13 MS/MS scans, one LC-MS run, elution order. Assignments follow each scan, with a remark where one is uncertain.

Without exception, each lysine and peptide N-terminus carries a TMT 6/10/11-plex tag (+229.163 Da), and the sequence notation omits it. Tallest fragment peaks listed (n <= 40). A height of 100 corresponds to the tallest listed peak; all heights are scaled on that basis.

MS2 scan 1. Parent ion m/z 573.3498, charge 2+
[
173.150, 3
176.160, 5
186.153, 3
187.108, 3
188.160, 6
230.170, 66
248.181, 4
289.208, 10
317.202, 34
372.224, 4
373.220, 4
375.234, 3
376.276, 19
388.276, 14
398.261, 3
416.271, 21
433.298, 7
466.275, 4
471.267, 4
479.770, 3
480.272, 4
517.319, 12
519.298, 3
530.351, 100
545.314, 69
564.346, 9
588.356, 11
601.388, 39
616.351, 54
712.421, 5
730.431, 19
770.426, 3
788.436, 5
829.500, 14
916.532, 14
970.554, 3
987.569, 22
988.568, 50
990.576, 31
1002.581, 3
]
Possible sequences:
  DLSAPGK, 0.35
Peak annotations: 530.351 = y3, 545.314 = b3, 230.170 = tag ion, 616.351 = b4, 601.388 = y4, 317.202 = a1, 416.271 = y2-NH3, 376.276 = y1, 517.319 = a3, 588.356 = a4, 564.346 = precursor-H2O^2, 433.298 = y2, 770.426 = b6

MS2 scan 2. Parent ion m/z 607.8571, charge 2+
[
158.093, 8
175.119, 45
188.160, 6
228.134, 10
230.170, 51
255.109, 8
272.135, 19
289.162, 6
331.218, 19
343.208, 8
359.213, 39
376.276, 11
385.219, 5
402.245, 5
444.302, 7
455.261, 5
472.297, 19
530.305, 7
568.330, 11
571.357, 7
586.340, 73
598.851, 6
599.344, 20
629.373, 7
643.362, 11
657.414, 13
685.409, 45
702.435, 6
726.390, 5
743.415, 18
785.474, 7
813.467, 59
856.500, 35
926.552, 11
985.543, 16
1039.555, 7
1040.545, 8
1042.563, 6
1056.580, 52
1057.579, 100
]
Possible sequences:
  EINVQINR, 0.99
Calculated monoisotopic mass: 1213.6982 Da | Bond coverage: 7 of 7 | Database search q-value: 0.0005
Peak annotations: 586.340 = b3, 813.467 = b5, 230.170 = tag ion, 685.409 = b4, 175.119 = y1, 359.213 = b1, 856.500 = y7, 599.344 = precursor-NH3^2, 272.135 = y2-NH3, 472.297 = b2, 331.218 = a1, 743.415 = y6, 657.414 = a4, 926.552 = b6, 568.330 = b3-H2O, 228.134 = internal IN, 158.093 = y1-NH3, 785.474 = a5, 629.373 = y5, 444.302 = a2, 530.305 = y4, 598.851 = precursor-H2O^2, 289.162 = y2, 726.390 = y6-NH3, 455.261 = internal INVQ, 385.219 = y3-NH3, 402.245 = y3

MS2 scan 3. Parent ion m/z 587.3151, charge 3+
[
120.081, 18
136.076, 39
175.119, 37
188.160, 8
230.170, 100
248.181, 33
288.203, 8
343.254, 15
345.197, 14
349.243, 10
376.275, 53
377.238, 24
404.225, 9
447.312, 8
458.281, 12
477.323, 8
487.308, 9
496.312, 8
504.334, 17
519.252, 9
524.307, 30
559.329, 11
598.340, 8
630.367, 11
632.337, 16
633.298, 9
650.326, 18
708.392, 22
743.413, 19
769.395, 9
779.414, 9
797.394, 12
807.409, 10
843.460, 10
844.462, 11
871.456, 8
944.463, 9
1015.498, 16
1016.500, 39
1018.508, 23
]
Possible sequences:
  LVGEDTFHIDQTR, 0.85
Calculated monoisotopic mass: 1758.9104 Da | Bond coverage: 8 of 12 | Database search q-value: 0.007
Peak annotations: 230.170 = tag ion, 175.119 = y1, 743.413 = b5, 120.081 = imm(F), 632.337 = y5, 343.254 = b1, 844.462 = b6, 769.395 = y6, 519.252 = y4, 404.225 = y3

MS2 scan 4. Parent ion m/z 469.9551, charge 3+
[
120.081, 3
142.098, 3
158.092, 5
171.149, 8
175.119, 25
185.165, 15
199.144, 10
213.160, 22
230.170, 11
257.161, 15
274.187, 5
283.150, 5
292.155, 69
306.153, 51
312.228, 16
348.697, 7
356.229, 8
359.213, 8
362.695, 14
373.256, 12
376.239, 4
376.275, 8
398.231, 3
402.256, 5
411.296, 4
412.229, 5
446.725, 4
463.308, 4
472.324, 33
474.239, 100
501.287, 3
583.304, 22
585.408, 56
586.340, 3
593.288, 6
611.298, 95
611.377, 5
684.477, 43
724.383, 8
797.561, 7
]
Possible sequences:
  EDHLVIVVVR, 0.99
Calculated monoisotopic mass: 1406.8448 Da | Bond coverage: 9 of 9 | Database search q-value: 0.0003
Peak annotations: 474.239 = b2, 611.298 = b3, 585.408 = y5, 306.153 = b3^2, 684.477 = y6, 472.324 = y4, 175.119 = y1, 583.304 = a3, 213.160 = internal LV, 312.228 = internal VIV, 257.161 = y2-NH3, 185.165 = internal LV-CO, 362.695 = b4^2, 373.256 = y3, 230.170 = tag ion, 199.144 = internal VV, 724.383 = b4, 356.229 = y3-NH3, 359.213 = b1, 171.149 = internal VV-CO, 797.561 = y7, 593.288 = b3-H2O, 412.229 = b5^2, 274.187 = y2, 158.092 = y1-NH3, 411.296 = internal VIVV

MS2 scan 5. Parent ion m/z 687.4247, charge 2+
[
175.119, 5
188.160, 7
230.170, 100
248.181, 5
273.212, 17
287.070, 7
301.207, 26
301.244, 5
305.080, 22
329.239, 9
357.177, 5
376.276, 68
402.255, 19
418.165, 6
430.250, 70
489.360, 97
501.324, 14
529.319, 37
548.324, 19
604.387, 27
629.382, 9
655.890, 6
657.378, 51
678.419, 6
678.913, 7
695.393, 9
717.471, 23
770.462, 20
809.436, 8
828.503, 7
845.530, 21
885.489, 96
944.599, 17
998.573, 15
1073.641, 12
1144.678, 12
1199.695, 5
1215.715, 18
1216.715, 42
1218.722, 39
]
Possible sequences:
  AEVQLDIK, 0.90
Calculated monoisotopic mass: 1372.8332 Da | Bond coverage: 7 of 7
Peak annotations: 230.170 = tag ion, 489.360 = y2, 885.489 = b6, 430.250 = b2, 376.276 = y1, 657.378 = b4, 529.319 = b3, 604.387 = y3, 301.207 = b1, 717.471 = y4, 845.530 = y5, 770.462 = b5, 402.255 = a2, 273.212 = a1, 944.599 = y6, 998.573 = b7, 501.324 = a3, 1073.641 = y7, 629.382 = a4, 828.503 = y5-NH3, 678.913 = precursor-NH3^2, 678.419 = precursor-H2O^2, 357.177 = internal EVQ

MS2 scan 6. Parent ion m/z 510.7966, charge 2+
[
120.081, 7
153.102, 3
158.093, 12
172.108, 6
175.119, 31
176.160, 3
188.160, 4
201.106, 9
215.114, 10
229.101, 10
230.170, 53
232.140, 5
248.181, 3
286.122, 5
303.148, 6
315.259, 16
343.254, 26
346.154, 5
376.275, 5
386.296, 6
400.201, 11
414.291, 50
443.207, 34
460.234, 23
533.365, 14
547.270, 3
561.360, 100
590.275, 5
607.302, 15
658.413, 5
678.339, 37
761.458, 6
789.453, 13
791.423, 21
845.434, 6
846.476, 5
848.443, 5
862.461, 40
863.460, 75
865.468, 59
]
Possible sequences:
  LAFPMGR, 0.99
Calculated monoisotopic mass: 1019.5789 Da | Bond coverage: 6 of 6 | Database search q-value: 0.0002
Peak annotations: 561.360 = b3, 230.170 = tag ion, 414.291 = b2, 678.339 = y6, 443.207 = y4-NH3, 175.119 = y1, 343.254 = b1, 460.234 = y4, 315.259 = a1, 607.302 = y5, 533.365 = a3, 789.453 = b5, 158.093 = y1-NH3, 215.114 = y2-NH3, 229.101 = internal PM, 201.106 = internal PM-CO, 120.081 = imm(F), 761.458 = a5, 386.296 = a2, 232.140 = y2, 846.476 = b6, 346.154 = y3-NH3, 590.275 = y5-NH3, 658.413 = b4, 286.122 = internal PMG

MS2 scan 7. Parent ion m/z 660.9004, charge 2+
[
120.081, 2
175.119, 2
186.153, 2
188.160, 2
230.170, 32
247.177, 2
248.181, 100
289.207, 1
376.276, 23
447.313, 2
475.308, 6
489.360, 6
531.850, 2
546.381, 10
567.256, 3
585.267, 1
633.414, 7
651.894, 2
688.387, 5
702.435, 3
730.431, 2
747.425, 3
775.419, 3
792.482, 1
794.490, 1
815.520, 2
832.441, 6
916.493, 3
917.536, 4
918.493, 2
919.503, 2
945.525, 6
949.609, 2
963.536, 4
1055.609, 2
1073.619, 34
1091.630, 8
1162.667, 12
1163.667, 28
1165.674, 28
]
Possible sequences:
  EGLM[Oxidation]VGLK, 0.60
Peak annotations: 230.170 = tag ion, 376.276 = y1, 546.381 = y3, 489.360 = y2, 832.441 = b6, 945.525 = b7, 917.536 = a7, 775.419 = b5, 747.425 = a5, 651.894 = precursor-H2O^2, 792.482 = y5

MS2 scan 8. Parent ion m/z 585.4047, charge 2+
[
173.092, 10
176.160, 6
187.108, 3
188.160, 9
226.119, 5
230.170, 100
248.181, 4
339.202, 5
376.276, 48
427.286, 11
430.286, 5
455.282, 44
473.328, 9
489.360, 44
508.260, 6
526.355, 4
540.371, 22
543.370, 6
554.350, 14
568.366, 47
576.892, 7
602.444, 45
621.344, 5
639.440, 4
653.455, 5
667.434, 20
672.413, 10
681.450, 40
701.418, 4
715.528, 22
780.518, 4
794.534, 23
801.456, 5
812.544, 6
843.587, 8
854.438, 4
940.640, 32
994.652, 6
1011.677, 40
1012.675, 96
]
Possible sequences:
  PLAGILK, 0.45
Peak annotations: 230.170 = tag ion, 376.276 = y1, 568.366 = b4, 602.444 = y3, 489.360 = y2, 681.450 = b5, 794.534 = b6, 540.371 = a4, 843.587 = y6, 576.892 = precursor-NH3^2, 653.455 = a5

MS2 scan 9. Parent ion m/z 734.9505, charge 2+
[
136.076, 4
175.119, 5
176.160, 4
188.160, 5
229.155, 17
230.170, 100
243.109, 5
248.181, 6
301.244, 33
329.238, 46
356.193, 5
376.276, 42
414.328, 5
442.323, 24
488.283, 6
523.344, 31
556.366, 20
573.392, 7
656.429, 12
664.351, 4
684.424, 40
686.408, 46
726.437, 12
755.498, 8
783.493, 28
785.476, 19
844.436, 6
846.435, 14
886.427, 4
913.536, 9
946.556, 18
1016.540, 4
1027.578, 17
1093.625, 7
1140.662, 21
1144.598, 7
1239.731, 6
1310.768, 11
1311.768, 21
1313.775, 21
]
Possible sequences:
  VLNQVYFK, 0.99
Calculated monoisotopic mass: 1467.8855 Da | Bond coverage: 7 of 7 | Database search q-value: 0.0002
Peak annotations: 230.170 = tag ion, 329.238 = b1, 686.408 = y3, 376.276 = y1, 684.424 = b4, 301.244 = a1, 523.344 = y2, 783.493 = b5, 442.323 = b2, 1140.662 = y7, 556.366 = b3, 785.476 = y4, 946.556 = b6, 1027.578 = y6, 656.429 = a4, 726.437 = precursor-NH3^2, 913.536 = y5, 755.498 = a5, 1093.625 = b7, 356.193 = internal LNQ, 414.328 = a2, 243.109 = internal NQ, 136.076 = imm(Y)

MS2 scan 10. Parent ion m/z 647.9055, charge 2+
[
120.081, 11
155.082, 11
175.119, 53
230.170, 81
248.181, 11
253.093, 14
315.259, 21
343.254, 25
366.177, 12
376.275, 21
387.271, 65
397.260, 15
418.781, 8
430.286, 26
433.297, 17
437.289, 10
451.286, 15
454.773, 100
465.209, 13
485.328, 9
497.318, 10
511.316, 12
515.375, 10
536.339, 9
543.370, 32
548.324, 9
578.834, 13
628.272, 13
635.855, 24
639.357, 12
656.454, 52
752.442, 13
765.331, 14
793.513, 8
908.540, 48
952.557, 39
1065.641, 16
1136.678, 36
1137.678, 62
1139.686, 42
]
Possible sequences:
  TVLHLDIVR, 0.60
Peak annotations: 454.773 = b6^2, 230.170 = tag ion, 387.271 = y3, 175.119 = y1, 908.540 = b6, 543.370 = b3, 430.286 = b2, 397.260 = b5^2, 752.442 = y6, 511.316 = b7^2, 366.177 = internal HLD, 515.375 = a3, 793.513 = b5

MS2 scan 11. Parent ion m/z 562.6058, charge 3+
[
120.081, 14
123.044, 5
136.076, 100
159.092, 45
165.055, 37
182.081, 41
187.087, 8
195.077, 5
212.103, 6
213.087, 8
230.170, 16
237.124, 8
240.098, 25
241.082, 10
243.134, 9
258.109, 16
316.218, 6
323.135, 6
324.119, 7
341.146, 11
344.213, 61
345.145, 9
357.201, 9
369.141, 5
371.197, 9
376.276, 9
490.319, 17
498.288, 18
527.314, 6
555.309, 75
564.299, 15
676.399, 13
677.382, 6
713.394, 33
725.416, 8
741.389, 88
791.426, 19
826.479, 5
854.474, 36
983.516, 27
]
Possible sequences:
  NPGGWLEQETYY, 0.99
Calculated monoisotopic mass: 1684.7936 Da | Bond coverage: 8 of 11 | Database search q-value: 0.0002
Peak annotations: 136.076 = imm(Y), 741.389 = b5, 555.309 = b4, 344.213 = b1, 159.092 = imm(W), 182.081 = y1, 854.474 = b6, 713.394 = a5, 983.516 = b7, 240.098 = internal EQ-H2O, 498.288 = b3, 230.170 = tag ion, 258.109 = internal EQ, 345.145 = y2, 243.134 = internal LE, 527.314 = a4, 316.218 = a1, 212.103 = internal PGG, 826.479 = a6

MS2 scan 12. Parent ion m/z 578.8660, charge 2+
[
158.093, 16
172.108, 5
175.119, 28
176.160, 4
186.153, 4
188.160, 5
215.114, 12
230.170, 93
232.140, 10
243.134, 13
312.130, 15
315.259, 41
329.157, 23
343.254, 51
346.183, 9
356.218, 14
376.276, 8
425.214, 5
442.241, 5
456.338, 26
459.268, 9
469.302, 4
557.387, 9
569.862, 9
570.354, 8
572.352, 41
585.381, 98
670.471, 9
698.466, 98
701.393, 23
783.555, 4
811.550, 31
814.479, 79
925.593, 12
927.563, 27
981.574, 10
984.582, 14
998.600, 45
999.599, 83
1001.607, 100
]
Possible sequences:
  LLELVQGR, 0.90
Calculated monoisotopic mass: 1155.7178 Da | Bond coverage: 6 of 7 | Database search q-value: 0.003
Peak annotations: 585.381 = b3, 698.466 = b4, 230.170 = tag ion, 814.479 = y7, 343.254 = b1, 572.352 = y5, 315.259 = a1, 175.119 = y1, 456.338 = b2, 701.393 = y6, 158.093 = y1-NH3, 356.218 = internal LEL, 243.134 = internal LE, 925.593 = b6, 215.114 = y2-NH3, 232.140 = y2, 670.471 = a4, 459.268 = y4, 569.862 = precursor-H2O^2, 557.387 = a3, 570.354 = precursor-NH3^2, 442.241 = y4-NH3

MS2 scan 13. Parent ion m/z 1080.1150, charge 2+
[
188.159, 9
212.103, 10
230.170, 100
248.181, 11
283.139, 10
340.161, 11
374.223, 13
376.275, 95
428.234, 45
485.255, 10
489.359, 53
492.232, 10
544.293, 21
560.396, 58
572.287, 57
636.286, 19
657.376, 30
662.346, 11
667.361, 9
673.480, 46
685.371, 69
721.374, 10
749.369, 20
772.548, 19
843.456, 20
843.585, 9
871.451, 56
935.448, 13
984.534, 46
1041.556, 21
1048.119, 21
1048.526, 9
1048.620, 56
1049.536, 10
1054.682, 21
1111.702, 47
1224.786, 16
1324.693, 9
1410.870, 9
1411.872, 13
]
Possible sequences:
  M[Oxidation]DGSIWLGPNAVLALK, 0.99
Calculated monoisotopic mass: 2158.2226 Da | Bond coverage: 12 of 15 | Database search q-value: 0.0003
Peak annotations: 230.170 = tag ion, 376.275 = y1, 685.371 = b5-CH4SO, 560.396 = y3, 572.287 = b4-CH4SO, 871.451 = b6-CH4SO, 489.359 = y2, 1111.702 = y9, 673.480 = y4, 984.534 = b7-CH4SO, 428.234 = b2-CH4SO, 1054.682 = y8, 1041.556 = b8-CH4SO, 1048.119 = precursor-CH4SO^2, 749.369 = b5, 772.548 = y5, 636.286 = b4, 1224.786 = y10, 935.448 = b6, 1411.872 = y11 13C, 340.161 = internal GPNA, 492.232 = b2, 721.374 = a5, 1049.536 = b7 13C, 283.139 = internal PNA, 485.255 = b3-CH4SO, 1048.526 = b7, 1410.870 = y11, 843.585 = y6

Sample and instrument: Source organism: Drosophila melanogaster. The sample: run type: fraction series; strain: w1118; material: thorax (skeletal muscle), male; mixed conditions: age 1 week and 8 weeks; fraction: 14. The digesting enzyme was trypsin. These are HCD spectra acquired on Orbitrap Fusion.